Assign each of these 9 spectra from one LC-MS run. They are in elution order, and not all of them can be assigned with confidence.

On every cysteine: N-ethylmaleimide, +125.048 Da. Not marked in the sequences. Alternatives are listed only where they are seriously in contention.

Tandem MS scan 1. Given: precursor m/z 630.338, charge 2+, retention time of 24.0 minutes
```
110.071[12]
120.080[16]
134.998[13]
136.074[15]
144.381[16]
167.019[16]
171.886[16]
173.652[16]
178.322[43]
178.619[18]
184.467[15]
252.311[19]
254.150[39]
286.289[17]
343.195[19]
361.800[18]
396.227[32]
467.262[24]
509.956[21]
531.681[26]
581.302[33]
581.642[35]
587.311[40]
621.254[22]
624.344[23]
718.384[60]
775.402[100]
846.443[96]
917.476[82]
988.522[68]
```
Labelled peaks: y7 at 718.384 | y8 at 775.402 | y9 at 846.443 | y10 at 917.476 | y11 at 988.522 | b4 at 343.195 | b3-H2O at 254.150 | b5-H2O at 396.227 | b6-H2O at 467.262 | b8-H2O at 581.302
Top hit: ATVAAAGGSAVQTR
Confidence: 0.90
Modified residues: none
Molecular formula: C51H90N18O19
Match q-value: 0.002
Measured neutral mass: 1258.661 Da
Cleavage: one end was not made by the enzyme

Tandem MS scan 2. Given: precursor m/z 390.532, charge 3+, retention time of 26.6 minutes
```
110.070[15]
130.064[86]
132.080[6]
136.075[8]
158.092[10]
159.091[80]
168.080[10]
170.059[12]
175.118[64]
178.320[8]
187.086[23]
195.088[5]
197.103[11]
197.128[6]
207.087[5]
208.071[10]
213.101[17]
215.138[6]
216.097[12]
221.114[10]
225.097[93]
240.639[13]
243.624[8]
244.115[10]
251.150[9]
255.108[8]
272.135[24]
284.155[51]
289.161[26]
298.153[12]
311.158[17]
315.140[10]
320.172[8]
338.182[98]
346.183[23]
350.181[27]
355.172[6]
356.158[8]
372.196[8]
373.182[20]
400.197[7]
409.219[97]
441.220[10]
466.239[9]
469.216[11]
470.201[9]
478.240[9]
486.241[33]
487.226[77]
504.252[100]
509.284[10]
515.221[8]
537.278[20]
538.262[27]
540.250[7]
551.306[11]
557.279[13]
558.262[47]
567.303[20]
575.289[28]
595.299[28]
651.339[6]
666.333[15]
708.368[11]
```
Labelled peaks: y1 at 175.118 | y2 at 289.161 | y4 at 504.252 | y5 at 575.289 | b2 at 225.097 | b3 at 338.182 | b4 at 409.219 | b5 at 595.299 | b5^2+ at 298.153 | b6 at 666.333 | b8^2+ at 441.220 | y1-NH3 at 158.092 | y2-NH3 at 272.135 | y3-H2O at 372.196 | y3-NH3 at 373.182 | y4-H2O at 486.241 | y4-NH3 at 487.226 | y4-H2O^2+ at 243.624 | y4-NH3^2+ at 244.115 | y5-H2O at 557.279 | y5-NH3 at 558.262 | b2-H2O at 207.087 | b3-H2O at 320.172 | a2 at 197.103 | a5 at 567.303 | int. NT at 216.097 | int. HL at 251.150 | imm(H) at 110.070 | imm(W) at 159.091
Top hit: SHLAWANTNR
Confidence: 0.99
Modified residues: none
Molecular formula: C50H76N18O15
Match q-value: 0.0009
Measured neutral mass: 1168.574 Da
Cleavage: one end was not made by the enzyme

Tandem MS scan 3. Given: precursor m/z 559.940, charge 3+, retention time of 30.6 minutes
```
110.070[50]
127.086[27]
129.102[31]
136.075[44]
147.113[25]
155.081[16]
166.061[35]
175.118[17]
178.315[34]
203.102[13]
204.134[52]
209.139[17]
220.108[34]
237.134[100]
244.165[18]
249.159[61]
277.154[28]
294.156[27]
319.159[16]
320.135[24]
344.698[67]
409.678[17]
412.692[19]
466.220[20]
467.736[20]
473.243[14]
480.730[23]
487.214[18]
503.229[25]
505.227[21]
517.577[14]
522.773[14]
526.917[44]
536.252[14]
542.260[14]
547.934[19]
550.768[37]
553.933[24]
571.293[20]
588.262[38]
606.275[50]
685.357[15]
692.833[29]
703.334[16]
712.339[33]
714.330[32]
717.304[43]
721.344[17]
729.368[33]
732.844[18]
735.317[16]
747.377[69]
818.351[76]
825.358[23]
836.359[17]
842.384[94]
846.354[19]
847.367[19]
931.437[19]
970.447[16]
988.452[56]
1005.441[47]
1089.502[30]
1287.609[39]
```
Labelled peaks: y1 at 147.113 | y2 at 204.134 | y3 at 319.159 | y5 at 505.227 | y6 at 606.275 | y7 at 735.317 | y8 at 818.351 | y8^2+ at 409.678 | y9 at 931.437 | y9^2+ at 466.220 | y10 at 988.452 | y11 at 1089.502 | y13 at 1287.609 | y14^2+ at 692.833 | y15^2+ at 721.344 | y16^3+ at 526.917 | b2 at 237.134 | b3 at 294.156 | b8 at 747.377 | y1-H2O at 129.102 | y5-H2O at 487.214 | y6-H2O at 588.262 | y7-H2O at 717.304 | y10-H2O at 970.447 | y11-H2O^2+ at 536.252 | y15-H2O^2+ at 712.339 | b6-H2O at 571.293 | b8-H2O at 729.368 | a2 at 209.139 | p-H2O^3+ at 553.933 | int. GP-CO at 127.086 | int. GP at 155.081 | int. TT at 203.102 | imm(H) at 110.070
Top hit: VHGPPTTGLT[Dehydrated]ETGEDGK
Confidence: 0.65
Close rivals: VHGPPTTGLTET[Dehydrated]GEDGK (0.15); VHGPPTTGLTE[Dehydrated]TGEDGK (0.05)
Measured neutral mass: 1676.798 Da

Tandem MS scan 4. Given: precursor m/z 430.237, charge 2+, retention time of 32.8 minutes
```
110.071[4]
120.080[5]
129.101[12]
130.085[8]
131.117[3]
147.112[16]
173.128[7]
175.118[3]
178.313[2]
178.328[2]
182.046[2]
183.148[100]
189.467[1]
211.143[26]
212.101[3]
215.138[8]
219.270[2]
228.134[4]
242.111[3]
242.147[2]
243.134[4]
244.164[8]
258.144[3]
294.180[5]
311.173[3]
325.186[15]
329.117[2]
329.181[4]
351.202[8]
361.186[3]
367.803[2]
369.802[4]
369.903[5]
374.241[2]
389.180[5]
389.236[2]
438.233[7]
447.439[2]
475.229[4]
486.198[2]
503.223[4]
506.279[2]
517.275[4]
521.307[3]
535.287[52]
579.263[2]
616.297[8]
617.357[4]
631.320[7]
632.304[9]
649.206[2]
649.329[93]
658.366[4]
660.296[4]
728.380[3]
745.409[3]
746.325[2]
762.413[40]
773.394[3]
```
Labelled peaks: y1 at 147.112 | y2 at 294.180 | y3 at 351.202 | y4 at 438.233 | y5 at 535.287 | y6 at 649.329 | y7 at 762.413 | b2 at 211.143 | b3 at 325.186 | y1-H2O at 129.101 | y1-NH3 at 130.085 | y5-H2O at 517.275 | y6-H2O at 631.320 | y6-NH3 at 632.304 | a2 at 183.148 | int. NP at 212.101 | int. IN at 228.134 | int. PSG at 242.111 | int. PSGF at 389.180 | imm(F) at 120.080
Top hit: PINPSGFK
Confidence: 0.99
Modified residues: none
Molecular formula: C40H62N10O11
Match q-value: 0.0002
Measured neutral mass: 858.459 Da

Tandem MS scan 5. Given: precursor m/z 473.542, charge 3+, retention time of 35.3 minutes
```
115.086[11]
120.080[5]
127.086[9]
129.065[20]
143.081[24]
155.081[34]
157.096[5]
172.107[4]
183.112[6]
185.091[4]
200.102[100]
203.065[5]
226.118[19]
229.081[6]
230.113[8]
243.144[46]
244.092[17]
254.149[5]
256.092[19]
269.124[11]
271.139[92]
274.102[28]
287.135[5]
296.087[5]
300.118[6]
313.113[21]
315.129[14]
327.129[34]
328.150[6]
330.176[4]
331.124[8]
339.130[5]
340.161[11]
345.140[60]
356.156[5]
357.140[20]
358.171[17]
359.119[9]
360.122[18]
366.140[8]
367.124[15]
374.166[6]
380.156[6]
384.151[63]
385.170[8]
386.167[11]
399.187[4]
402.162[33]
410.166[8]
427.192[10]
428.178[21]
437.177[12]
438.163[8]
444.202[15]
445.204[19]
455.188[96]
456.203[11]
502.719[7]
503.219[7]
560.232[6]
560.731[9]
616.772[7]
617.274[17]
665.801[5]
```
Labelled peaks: no ion series assigned
Top hit: unassigned
Measured neutral mass: 1417.604 Da

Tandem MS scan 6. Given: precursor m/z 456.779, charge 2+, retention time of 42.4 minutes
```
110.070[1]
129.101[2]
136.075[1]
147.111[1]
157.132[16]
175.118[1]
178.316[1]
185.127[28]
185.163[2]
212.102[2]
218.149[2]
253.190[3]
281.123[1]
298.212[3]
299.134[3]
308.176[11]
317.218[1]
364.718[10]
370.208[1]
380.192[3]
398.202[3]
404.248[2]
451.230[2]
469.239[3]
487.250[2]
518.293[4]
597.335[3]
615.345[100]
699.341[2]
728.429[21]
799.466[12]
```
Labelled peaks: y1 at 147.111 | y2 at 218.149 | y3 at 317.218 | y4 at 404.248 | y5 at 518.293 | y6 at 615.345 | y6^2+ at 308.176 | y7 at 728.429 | y7^2+ at 364.718 | y8 at 799.466 | b2 at 185.127 | b3 at 298.212 | y1-H2O at 129.101 | y6-H2O at 597.335 | a2 at 157.132 | int. PN at 212.102 | int. PNS-H2O at 281.123 | int. PNS at 299.134 | int. PNSV at 398.202 | int. PNSVA at 469.239
Top hit: LAIPNSVAK
Confidence: 0.99
Modified residues: none
Molecular formula: C41H73N11O12
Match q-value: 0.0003
Measured neutral mass: 911.543 Da
Cleavage: one end was not made by the enzyme

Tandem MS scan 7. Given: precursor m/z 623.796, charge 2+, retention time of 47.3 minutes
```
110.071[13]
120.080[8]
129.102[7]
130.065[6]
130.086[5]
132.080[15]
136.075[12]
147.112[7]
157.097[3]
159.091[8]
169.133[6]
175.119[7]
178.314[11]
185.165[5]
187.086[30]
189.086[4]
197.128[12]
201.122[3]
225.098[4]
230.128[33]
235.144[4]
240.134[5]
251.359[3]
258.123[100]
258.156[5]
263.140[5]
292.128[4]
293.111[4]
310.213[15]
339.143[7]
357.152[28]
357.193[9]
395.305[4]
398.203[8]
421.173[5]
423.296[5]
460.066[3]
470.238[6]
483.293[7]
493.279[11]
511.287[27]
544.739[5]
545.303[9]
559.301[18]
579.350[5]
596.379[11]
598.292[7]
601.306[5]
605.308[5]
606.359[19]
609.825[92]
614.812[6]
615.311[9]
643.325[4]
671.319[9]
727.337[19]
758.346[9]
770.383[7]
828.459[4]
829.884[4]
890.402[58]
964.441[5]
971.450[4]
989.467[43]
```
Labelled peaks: y3 at 357.152 | y4 at 470.238 | y5 at 598.292 | y6 at 727.337 | y7 at 890.402 | y8 at 989.467 | b2 at 258.123 | b3 at 357.193 | y3-H2O at 339.143 | y8-H2O at 971.450 | a2 at 230.128 | int. HS at 225.098 | int. VY-CO at 235.144 | int. VY at 263.140 | int. YE at 293.111 | int. YEQ at 421.173 | imm(H) at 110.071 | imm(Y) at 136.075 | imm(W) at 159.091
Top hit: AWVYEQIHSN
Confidence: 0.99
Modified residues: none
Molecular formula: C57H79N15O17
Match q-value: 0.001
Measured neutral mass: 1245.577 Da
Cleavage: one end was not made by the enzyme

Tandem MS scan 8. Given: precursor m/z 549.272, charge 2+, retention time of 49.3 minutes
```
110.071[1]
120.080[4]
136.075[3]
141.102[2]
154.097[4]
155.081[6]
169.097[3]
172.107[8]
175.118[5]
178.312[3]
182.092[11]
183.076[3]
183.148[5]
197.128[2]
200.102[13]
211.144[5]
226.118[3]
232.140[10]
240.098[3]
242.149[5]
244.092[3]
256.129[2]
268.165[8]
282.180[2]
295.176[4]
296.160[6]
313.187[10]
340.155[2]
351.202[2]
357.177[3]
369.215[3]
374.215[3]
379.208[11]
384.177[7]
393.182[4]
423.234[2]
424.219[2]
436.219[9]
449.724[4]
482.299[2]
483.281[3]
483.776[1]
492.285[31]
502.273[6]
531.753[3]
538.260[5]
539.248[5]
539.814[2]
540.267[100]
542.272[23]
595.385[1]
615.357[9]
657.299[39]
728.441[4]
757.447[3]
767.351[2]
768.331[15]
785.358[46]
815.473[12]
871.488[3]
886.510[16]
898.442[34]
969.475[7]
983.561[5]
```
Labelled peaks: y1 at 175.118 | y2 at 232.140 | y3 at 379.208 | y4 at 542.272 | y5 at 657.299 | y6 at 785.358 | y6^2+ at 393.182 | y7 at 898.442 | y7^2+ at 449.724 | y8 at 969.475 | b2 at 200.102 | b3 at 313.187 | y6-H2O at 767.351 | y6-NH3 at 768.331 | y6-H2O^2+ at 384.177 | b2-H2O at 182.092 | b2-NH3 at 183.076 | b3-H2O at 295.176 | b3-NH3 at 296.160 | b4-H2O at 423.234 | b4-NH3 at 424.219 | b5-H2O at 538.260 | b5-NH3 at 539.248 | a2 at 172.107 | p-H2O^2+ at 540.267 | int. IQ at 242.149 | int. QD at 244.092 | int. IQD at 357.177 | imm(F) at 120.080 | imm(Y) at 136.075
Top hit: QAIQDYFGR
Confidence: 0.99
Modified residues: none
Molecular formula: C49H72N14O15
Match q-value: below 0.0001
Measured neutral mass: 1096.529 Da

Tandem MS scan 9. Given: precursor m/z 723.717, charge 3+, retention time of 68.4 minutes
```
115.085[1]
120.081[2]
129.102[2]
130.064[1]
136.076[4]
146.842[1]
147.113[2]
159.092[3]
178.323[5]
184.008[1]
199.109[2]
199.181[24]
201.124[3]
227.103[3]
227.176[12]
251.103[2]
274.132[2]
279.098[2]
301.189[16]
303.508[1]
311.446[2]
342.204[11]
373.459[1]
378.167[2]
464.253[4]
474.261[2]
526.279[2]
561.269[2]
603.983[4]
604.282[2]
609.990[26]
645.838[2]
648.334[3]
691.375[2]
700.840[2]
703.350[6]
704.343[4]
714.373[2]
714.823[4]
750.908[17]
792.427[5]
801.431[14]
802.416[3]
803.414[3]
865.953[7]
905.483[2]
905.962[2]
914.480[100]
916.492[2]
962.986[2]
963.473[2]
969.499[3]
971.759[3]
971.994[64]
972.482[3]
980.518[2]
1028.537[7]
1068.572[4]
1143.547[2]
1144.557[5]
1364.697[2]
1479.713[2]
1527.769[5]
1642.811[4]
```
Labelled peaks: y1 at 147.113 | y3 at 301.189 | y4 at 464.253 | y6 at 691.375 | y7 at 792.427 | y11^2+ at 645.838 | y13^2+ at 750.908 | y14^2+ at 801.431 | y15^2+ at 865.953 | y16^2+ at 914.480 | y16^3+ at 609.990 | y17^2+ at 971.994 | y17^3+ at 648.334 | y18^2+ at 1028.537 | b2 at 227.176 | b3 at 342.204 | y1-H2O at 129.102 | y5-NH3 at 561.269 | y16-NH3^2+ at 905.962 | y17-H2O^2+ at 962.986 | y17-NH3^2+ at 963.473 | a2 at 199.181 | int. TP at 199.109 | int. PE at 227.103 | imm(Y) at 136.076
Top hit: LLDPETPLRNPMTINYPGK
Confidence: 0.99
Modified residues: none
Molecular formula: C97H157N25O29S
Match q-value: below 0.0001
Measured neutral mass: 2168.129 Da
Cleavage: one end was not made by the enzyme

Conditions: The study's record names Yarrowia lipolytica and Rhodotorula toruloides. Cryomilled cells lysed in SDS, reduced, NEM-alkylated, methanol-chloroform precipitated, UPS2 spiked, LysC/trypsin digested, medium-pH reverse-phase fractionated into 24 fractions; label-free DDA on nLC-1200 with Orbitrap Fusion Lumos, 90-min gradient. The proteins had been digested by trypsin. Fragmentation technique: HCD.